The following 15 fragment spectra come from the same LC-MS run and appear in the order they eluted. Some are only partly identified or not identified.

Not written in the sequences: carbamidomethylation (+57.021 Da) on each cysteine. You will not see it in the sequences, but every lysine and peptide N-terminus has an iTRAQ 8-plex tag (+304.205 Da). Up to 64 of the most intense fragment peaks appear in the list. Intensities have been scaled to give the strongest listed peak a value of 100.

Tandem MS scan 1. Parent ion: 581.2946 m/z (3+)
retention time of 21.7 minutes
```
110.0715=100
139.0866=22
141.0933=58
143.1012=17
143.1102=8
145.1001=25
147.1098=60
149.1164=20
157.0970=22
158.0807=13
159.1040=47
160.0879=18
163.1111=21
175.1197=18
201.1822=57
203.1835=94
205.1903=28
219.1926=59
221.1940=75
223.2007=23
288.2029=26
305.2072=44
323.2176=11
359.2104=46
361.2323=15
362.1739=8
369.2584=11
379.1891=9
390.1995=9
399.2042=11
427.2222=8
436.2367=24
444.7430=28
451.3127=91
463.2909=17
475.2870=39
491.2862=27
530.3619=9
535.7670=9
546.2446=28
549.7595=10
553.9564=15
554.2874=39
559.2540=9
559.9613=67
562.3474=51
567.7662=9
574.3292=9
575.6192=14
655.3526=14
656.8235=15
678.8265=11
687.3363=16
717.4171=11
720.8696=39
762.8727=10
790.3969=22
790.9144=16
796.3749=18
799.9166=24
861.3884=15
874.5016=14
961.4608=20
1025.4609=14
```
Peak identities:
  451.3127 y1 +K
  717.4171 y3 +HE
  359.2104 y3^2
  444.7430 y5^2 +GN
  491.2862 b1 +W
  1025.4609 b6
  562.3474 y2-H2O
  436.2367 y5-NH3^2
  574.3292 b2-CH4SO
  790.3969 b4-CH4SO
  961.4608 b6-CH4SO
  463.2909 a1
  559.9613 prec-CH4SO^3
  575.6192 prec-NH3^3
  110.0715 imm(H)
Best candidate: WM(ox)TDGNHEK
Posterior probability: 0.95

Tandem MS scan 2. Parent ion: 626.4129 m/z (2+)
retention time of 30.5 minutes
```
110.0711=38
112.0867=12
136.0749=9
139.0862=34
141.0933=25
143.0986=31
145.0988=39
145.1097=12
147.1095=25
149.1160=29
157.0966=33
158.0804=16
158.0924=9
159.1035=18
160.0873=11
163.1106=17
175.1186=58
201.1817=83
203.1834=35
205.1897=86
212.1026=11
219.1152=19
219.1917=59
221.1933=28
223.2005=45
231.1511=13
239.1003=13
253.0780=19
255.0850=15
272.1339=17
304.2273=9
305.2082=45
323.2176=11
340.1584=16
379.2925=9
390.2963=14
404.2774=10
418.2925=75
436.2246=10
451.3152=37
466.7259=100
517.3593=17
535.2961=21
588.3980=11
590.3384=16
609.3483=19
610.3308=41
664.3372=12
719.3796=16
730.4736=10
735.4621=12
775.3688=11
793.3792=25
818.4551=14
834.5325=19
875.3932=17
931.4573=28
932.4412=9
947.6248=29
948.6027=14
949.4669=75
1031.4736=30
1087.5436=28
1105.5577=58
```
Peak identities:
  451.3152 y1 +K
  735.4621 y5
  404.2774 b1 +V
  517.3593 b2 +L
  588.3980 b3 +A
  730.4736 b5 +AA
  305.2082 tag ion
Best candidate: VLAAAAK
Posterior probability: 0.90

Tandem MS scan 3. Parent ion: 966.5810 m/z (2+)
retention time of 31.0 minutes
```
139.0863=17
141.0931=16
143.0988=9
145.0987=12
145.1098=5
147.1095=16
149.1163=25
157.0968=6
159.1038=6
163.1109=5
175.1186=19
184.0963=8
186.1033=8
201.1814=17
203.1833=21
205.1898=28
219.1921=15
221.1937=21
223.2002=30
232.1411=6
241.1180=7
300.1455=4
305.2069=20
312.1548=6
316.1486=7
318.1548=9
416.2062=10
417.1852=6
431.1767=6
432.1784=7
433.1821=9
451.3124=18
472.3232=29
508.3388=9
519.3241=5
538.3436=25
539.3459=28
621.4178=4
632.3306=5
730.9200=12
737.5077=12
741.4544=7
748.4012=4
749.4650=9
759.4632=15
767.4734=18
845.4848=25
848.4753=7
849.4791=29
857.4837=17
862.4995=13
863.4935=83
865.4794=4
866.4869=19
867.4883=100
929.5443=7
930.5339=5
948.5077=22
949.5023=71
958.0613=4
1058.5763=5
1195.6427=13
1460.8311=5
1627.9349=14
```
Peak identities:
  175.1186 y1 +R
  472.3232 y4 +ILA
  929.5443 y9
  1058.5763 y10 +E
  1195.6427 y11 +H
  737.5077 b1 +K
  1460.8311 b8
  730.9200 b8^2
  958.0613 prec-NH3^2
Best candidate: KHEAISADILAR
Posterior probability: 0.90

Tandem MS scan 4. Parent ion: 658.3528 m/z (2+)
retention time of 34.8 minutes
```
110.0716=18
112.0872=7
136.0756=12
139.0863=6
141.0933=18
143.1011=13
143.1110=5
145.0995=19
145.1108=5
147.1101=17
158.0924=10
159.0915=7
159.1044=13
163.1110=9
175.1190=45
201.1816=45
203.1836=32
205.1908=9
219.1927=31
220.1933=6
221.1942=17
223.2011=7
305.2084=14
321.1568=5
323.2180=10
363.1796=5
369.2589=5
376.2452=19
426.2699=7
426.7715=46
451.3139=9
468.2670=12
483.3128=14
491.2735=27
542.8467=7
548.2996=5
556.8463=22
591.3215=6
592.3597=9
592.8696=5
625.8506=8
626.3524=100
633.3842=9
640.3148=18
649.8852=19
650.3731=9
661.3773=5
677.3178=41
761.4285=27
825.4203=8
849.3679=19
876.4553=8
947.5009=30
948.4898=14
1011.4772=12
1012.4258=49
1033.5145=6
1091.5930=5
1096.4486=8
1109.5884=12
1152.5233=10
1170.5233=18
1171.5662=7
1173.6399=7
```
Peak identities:
  175.1190 y1 +R
  825.4203 y7
  376.2452 b1 +A
  491.2735 b2 +D
  548.2996 b3 +G
  661.3773 b4 +I
  158.0924 y1-NH3
  321.1568 y2-NH3
  591.3215 y5-CH4SO
  761.4285 y7-CH4SO
  876.4553 y8-CH4SO
  633.3842 a4
  626.3524 prec-CH4SO^2
  112.0872 imm(R-NH3)
  136.0756 imm(Y)
  305.2084 tag ion
Best candidate: ADGIM(ox)GLYR
Posterior probability: 0.90

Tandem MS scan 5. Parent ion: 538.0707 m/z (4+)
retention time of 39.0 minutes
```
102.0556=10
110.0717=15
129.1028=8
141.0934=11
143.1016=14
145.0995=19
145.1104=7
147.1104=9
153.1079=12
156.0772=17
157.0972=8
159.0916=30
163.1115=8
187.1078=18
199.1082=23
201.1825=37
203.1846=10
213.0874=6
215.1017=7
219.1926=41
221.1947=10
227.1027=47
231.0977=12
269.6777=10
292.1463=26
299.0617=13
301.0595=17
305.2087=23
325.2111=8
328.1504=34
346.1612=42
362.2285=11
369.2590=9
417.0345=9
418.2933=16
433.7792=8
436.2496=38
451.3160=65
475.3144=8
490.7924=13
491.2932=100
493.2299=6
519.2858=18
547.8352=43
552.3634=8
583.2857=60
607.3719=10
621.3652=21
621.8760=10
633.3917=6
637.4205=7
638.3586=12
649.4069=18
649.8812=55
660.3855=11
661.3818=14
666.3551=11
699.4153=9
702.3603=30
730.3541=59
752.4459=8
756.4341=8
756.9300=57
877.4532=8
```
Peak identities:
  451.3160 y1 +K
  269.6777 y2^2 +S
  637.4205 y3 +V
  752.4459 y4 +D
  369.2590 b1^2 +K
  433.7792 b2^2 +E
  491.2932 b3^2 +D
  547.8352 b4^2 +I
  621.3652 b5^2 +F
  649.8812 b6^2 +G
  699.4153 b7^2 +V
  756.9300 b8^2 +D
  102.0556 imm(E)
Best candidate: KEDIFGVDVSK
Posterior probability: 0.99

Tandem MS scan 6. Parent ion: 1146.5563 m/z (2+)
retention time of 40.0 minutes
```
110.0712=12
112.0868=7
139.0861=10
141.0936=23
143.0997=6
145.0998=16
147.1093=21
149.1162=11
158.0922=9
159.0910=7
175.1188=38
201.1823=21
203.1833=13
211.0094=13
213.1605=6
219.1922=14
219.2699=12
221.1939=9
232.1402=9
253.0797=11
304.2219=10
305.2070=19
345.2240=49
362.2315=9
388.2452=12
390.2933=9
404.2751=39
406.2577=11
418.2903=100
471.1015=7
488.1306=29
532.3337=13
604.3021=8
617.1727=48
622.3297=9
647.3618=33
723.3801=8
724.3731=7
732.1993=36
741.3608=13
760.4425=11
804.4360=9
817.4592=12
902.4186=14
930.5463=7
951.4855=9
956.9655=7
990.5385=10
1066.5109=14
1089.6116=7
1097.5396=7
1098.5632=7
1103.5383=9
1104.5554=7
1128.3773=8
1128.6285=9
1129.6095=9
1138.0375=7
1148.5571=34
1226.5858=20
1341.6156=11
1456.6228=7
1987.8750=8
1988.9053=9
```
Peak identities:
  175.1188 y1 +R
  232.1402 y2 +G
  345.2240 y3 +I
  604.3021 y6 +SGD
  741.3608 y7 +H
  1097.5396 y10 +GWL
  1226.5858 y11 +E
  1341.6156 y12 +D
  1456.6228 y13 +D
  406.2577 b1 +T
  622.3297 b3 +SE
  723.3801 b4 +T
  951.4855 b6 +ID
  1066.5109 b7 +D
  158.0922 y1-NH3
  1138.0375 prec-NH3^2
  110.0712 imm(H)
  112.0868 imm(R-NH3)
  159.0910 imm(W)
Best candidate: TSETIDDEGWLHSGDIGR
Posterior probability: 0.99

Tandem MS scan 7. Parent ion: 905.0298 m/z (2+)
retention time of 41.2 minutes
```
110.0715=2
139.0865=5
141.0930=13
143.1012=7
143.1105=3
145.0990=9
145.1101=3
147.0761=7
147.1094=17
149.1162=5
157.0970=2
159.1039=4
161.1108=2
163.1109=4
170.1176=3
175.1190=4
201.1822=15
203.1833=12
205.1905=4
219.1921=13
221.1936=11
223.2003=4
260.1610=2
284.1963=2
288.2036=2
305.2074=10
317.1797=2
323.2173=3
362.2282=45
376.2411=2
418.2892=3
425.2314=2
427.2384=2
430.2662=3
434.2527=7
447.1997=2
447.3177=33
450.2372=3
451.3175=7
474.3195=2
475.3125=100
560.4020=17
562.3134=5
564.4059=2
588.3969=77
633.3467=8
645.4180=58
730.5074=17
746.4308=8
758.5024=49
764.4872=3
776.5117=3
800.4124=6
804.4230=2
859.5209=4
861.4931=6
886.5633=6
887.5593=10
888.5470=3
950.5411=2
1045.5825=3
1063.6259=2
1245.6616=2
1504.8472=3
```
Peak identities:
  451.3175 y1 +K
  564.4059 y2 +I
  764.4872 y4 +AE
  950.5411 y6 +AD
  1063.6259 y7 +I
  434.2527 b1 +E
  562.3134 b2 +Q
  633.3467 b3 +A
  746.4308 b4 +I
  859.5209 b5 +I
  1045.5825 b7 +AD
  1245.6616 b9 +AE
  861.4931 y5-H2O
Best candidate: EQAIIADAEIK
Posterior probability: 0.90

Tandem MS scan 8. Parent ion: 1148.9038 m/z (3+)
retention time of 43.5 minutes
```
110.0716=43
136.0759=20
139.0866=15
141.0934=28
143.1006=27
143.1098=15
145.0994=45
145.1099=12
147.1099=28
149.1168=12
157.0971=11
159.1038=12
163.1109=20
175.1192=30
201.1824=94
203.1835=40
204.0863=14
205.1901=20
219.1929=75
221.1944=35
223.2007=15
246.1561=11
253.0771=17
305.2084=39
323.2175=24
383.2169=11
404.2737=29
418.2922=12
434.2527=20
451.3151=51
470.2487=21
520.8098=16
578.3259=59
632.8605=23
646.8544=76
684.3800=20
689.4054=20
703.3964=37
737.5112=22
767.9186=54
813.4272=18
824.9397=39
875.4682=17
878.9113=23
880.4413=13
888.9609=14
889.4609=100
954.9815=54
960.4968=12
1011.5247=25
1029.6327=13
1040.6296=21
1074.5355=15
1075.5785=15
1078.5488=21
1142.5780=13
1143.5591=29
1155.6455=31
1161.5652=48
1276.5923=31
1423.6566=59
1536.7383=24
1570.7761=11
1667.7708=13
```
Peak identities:
  175.1192 y1 +R
  246.1561 y2 +A
  383.2169 y3 +H
  470.2487 y4 +S
  684.3800 y6 +TL
  813.4272 y7 +E
  960.4968 y8 +F
  1074.5355 y9 +N
  1161.5652 y10 +S
  1276.5923 y11 +D
  1423.6566 y12 +F
  1536.7383 y13 +I
  1667.7708 y14 +M
  737.5112 b1 +K
  1040.6296 b4 +STD
  520.8098 b4^2
  1155.6455 b5 +D
  578.3259 b5^2
  646.8544 b6^2 +H
  703.3964 b7^2 +L
  767.9186 b8^2 +E
  824.9397 b9^2 +N
  889.4609 b10^2 +E
  954.9815 b11^2 +M
  1011.5247 b12^2 +I
  1142.5780 b14^2 +FD
  1143.5591 y10-H2O
  110.0716 imm(H)
Best candidate: KSTDDHLENEMIFDSNFETLSHAR
Posterior probability: 0.99

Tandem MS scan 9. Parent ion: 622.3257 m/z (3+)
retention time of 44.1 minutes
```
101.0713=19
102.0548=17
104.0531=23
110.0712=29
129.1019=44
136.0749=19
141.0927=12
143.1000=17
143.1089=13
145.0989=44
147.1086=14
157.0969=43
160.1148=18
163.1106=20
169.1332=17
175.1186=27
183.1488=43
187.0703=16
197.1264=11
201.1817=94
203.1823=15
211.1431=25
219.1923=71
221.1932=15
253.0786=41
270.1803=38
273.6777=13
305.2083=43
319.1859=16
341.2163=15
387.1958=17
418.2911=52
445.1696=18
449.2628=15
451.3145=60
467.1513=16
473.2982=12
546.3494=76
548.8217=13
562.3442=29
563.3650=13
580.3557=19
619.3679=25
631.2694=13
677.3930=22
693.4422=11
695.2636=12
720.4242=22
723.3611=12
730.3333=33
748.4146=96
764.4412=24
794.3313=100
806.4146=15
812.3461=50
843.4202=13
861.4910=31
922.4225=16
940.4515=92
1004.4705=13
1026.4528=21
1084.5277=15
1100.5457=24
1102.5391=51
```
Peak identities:
  175.1186 y1 +R
  695.2636 y5
  794.3313 y6 +V
  1004.4705 y8 +PI
  449.2628 b2 +GS
  562.3442 b3 +L
  619.3679 b4 +G
  748.4146 b5 +E
  861.4910 b6 +L
  387.1958 y3-CH4SO
  631.2694 y5-CH4SO
  730.3333 y6-CH4SO
  843.4202 y7-CH4SO
  102.0548 imm(E)
  104.0531 imm(M)
Best candidate: GSLGELPIVEDEM(ox)R
Posterior probability: 0.99

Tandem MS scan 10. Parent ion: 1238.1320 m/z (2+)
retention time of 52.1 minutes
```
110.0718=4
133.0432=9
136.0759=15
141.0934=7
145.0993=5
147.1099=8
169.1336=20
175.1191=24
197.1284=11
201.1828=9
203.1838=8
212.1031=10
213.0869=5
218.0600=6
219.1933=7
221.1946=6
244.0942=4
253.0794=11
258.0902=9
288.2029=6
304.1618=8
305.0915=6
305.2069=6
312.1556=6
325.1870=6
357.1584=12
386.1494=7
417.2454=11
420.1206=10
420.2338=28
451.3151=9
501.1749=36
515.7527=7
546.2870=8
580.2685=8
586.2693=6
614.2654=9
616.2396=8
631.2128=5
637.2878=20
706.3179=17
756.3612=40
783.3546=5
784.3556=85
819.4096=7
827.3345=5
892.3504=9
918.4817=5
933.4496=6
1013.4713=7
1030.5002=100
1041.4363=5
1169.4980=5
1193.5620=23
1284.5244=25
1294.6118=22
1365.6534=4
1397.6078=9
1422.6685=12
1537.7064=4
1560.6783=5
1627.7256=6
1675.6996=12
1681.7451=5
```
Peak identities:
  451.3151 y1 +K
  918.4817 b6
Best candidate: GQALEDALQETSQFSDK
Posterior probability: 0.60
Other candidates: PGSSSSETGSSSSETRIVFIR (confidence 0.05)
Different peptides fit this precursor.
Likely co-fragmented peptide: DCGFPCQDIYDPVCGSDGATYPNLCELER, 3+, precursor 1238.20. Ions: y1 175.1191, y2 304.1618, y3 417.2454, y4 546.2870, b2 580.2685, b3 637.2878, y5 706.3179, b4 784.3556, y7 933.4496, y8 1030.5002, b6 1041.4363, b7 1169.4980, y9 1193.5620, b8 1284.5244, y10 1294.6118, y11 1365.6534, b9 1397.6078, y12 1422.6685, b10 1560.6783, b11 1675.6996, y15 1681.7451

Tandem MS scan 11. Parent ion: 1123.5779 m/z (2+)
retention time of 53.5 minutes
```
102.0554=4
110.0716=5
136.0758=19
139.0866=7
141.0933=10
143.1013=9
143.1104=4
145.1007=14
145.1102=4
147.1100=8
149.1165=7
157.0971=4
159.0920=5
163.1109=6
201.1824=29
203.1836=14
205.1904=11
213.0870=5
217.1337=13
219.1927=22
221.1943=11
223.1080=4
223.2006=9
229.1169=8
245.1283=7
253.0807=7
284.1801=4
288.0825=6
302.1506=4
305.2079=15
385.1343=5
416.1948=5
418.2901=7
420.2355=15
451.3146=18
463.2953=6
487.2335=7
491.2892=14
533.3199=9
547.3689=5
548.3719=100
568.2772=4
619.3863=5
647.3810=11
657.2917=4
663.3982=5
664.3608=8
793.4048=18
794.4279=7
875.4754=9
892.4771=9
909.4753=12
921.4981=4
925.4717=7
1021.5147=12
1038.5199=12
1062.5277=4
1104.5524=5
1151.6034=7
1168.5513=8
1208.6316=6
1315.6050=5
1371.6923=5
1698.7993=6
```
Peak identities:
  451.3146 y1 +K
  548.3719 y2 +P
  663.3982 y3 +D
  875.4754 y5 +PD
  491.2892 b1 +W
  647.3810 b3 +GV
  909.4753 b5 +FD
  1038.5199 b6 +E
  1151.6034 b7 +I
  1208.6316 b8 +G
  1371.6923 b9 +Y
  1698.7993 b12 +PDD
  1021.5147 y6-NH3
  463.2953 a1
  619.3863 a3
  102.0554 imm(E)
  136.0758 imm(Y)
  159.0920 imm(W)
Best candidate: WGVFDEIGYPDDPK
Posterior probability: 0.99

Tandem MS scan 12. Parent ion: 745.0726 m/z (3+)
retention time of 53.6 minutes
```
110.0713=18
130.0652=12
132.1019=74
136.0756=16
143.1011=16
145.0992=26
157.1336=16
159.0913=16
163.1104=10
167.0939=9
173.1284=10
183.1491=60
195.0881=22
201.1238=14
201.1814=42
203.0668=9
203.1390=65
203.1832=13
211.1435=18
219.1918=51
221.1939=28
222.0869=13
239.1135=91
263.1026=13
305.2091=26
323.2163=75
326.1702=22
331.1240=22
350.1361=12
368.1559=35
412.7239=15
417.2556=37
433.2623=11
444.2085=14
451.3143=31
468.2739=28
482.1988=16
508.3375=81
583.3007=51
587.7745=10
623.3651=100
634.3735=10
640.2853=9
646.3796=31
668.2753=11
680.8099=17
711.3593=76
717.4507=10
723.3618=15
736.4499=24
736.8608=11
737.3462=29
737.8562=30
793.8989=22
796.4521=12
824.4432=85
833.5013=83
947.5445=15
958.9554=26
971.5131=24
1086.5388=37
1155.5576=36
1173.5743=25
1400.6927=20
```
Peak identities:
  451.3143 y1 +K
  508.3375 y2 +G
  623.3651 y3 +D
  736.4499 y4 +I
  833.5013 y5 +P
  417.2556 y5^2
  947.5445 y6 +N
  468.2739 b1 +Y
  583.3007 b2 +D
  711.3593 b3 +Q
  824.4432 b4 +L
  971.5131 b5 +F
  1086.5388 b6 +D
  1173.5743 b7 +S
  1400.6927 b9 +LN
  1155.5576 b7-H2O
  796.4521 a4
  173.1284 internal-SL-CO
  183.1491 internal-PI-CO
  201.1238 internal-SL
  203.0668 internal-DS
  211.1435 internal-PI
  263.1026 internal-FD
  326.1702 internal-PID
  350.1361 internal-FDS
  136.0756 imm(Y)
  305.2091 tag ion
Best candidate: YDQLFDSLNPIDGK
Posterior probability: 0.99

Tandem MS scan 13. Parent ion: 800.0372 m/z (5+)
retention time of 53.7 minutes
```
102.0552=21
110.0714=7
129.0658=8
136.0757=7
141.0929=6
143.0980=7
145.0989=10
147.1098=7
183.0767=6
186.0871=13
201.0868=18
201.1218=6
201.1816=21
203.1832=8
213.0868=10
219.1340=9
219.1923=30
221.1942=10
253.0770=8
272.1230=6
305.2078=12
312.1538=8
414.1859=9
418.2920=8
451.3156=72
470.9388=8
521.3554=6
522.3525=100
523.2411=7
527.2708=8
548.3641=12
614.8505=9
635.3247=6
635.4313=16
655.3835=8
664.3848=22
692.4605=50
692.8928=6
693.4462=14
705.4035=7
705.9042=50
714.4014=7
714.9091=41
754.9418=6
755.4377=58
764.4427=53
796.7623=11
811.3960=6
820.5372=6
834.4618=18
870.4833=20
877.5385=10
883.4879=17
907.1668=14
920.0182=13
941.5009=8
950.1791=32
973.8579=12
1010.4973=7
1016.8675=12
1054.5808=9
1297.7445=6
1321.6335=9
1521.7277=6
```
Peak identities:
  451.3156 y1 +K
  522.3525 y2 +A
  635.4313 y3 +L
  692.4605 y4 +G
  877.5385 y7 +GGA
  614.8505 b6^2
  664.3848 b7^2 +V
  714.9091 b8^2 +T
  764.4427 b9^2 +V
  870.4833 b11^2 +PD
  920.0182 b12^2 +V
  796.7623 b17^3
  834.4618 b18^3 +L
  883.4879 b19^3 +F
  907.1668 b20^3 +A
  950.1791 b21^3 +E
  973.8579 b22^3 +A
  1016.8675 b23^3 +E
  655.3835 b7-H2O^2
  705.9042 b8-H2O^2
  755.4377 b9-H2O^2
  129.0658 internal-AG
  183.0767 internal-AE-H2O
  186.0871 internal-AGG
  201.0868 internal-AE
  201.1218 internal-VT
  213.0868 internal-PD
  272.1230 internal-AEA
  312.1538 internal-VPD
  102.0552 imm(E)
  110.0714 imm(H)
Best candidate: KSTESSVTVPDVPSIHDLFAEAEAGGAGLAK
Posterior probability: 0.99

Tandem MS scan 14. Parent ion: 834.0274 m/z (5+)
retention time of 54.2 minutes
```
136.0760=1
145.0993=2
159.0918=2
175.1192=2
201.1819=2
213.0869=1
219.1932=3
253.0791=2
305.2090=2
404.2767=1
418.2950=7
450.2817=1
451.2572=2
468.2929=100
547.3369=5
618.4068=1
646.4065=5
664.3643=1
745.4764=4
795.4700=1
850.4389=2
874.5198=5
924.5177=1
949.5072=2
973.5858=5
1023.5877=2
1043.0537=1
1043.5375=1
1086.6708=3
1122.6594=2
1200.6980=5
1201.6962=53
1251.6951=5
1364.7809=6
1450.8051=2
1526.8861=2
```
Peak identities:
  175.1192 y1 +R
  1043.0537 y15^2
  664.3643 b3 +MID
  850.4389 b4 +W
  949.5072 b5 +V
  136.0760 imm(Y)
  159.0918 imm(W)
Best candidate: MIDWVPDVYTSVEELPADM(ox)PQSLKDHIQER
Posterior probability: 0.60

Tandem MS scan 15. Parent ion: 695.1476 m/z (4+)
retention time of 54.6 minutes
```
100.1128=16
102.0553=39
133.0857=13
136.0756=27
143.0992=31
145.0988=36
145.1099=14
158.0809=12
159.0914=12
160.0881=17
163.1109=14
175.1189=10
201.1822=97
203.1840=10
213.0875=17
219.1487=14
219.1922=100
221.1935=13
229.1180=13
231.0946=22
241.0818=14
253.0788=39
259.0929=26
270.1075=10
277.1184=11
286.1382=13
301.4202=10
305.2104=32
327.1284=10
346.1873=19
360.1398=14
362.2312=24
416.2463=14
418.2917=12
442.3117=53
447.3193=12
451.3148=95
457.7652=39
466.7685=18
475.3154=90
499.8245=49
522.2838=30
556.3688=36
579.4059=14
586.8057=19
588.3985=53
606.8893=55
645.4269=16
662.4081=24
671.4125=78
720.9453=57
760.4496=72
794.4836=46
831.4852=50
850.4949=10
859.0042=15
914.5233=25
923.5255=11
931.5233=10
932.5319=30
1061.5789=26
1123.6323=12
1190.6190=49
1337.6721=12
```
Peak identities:
  451.3148 y1 +K
  442.3117 y2^2 +K
  499.8245 y3^2 +D
  556.3688 y4^2 +L
  606.8893 y5^2 +T
  671.4125 y6^2 +E
  720.9453 y7^2 +V
  794.4836 y8^2 +F
  859.0042 y9^2 +E
  923.5255 y10^2 +E
  362.2312 b1 +G
  475.3154 b2 +L
  588.3985 b3 +L
  645.4269 b4 +G
  760.4496 b5 +D
  831.4852 b6 +A
  932.5319 b7 +T
  1061.5789 b8 +E
  1190.6190 b9 +E
  1337.6721 b10 +F
  662.4081 y6-H2O^2
  850.4949 y9-NH3^2
  914.5233 b7-H2O
  447.3193 a2
  213.0875 internal-TE-H2O
  229.1180 internal-VE
  231.0946 internal-TE
  241.0818 internal-EE-H2O
  259.0929 internal-EE
  277.1184 internal-EF
  286.1382 internal-LGD
  360.1398 internal-TEE
  102.0553 imm(E)
  305.2104 tag ion
Best candidate: GLLGDATEEFVETLDKK
Posterior probability: 0.99

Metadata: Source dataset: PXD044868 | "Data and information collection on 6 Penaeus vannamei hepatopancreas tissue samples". Source organism: Penaeus vannamei. Conditions of this sample: material: hepatopancreas; treatment: white spot syndrome virus infection; time: 12 h post infection. The digestion used trypsin. Acquisition instrument: Q Exactive HF.